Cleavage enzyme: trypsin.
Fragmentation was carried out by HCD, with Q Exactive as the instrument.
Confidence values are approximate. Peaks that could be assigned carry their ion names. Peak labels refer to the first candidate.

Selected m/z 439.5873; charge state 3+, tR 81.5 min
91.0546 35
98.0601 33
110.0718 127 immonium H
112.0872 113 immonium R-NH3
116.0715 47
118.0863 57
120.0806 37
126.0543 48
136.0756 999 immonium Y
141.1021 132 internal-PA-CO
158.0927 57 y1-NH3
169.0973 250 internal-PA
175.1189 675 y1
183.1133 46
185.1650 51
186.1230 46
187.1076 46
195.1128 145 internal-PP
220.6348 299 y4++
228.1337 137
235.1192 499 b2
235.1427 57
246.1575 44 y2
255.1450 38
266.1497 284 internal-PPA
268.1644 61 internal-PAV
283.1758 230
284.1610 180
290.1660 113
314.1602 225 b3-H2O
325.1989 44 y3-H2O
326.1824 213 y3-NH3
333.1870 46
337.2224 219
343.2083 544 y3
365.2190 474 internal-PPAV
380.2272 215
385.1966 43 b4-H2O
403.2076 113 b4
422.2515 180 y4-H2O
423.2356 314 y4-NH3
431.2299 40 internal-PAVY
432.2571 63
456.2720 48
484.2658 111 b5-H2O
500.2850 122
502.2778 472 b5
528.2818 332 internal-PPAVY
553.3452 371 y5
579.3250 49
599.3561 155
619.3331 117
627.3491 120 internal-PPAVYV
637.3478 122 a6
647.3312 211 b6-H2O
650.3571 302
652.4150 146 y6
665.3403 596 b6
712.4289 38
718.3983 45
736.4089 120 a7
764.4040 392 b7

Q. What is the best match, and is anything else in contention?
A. HPPAVYVLPPAR (confident, 99%)

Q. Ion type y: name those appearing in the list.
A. y1, y2, y3, y4, y5 and y6.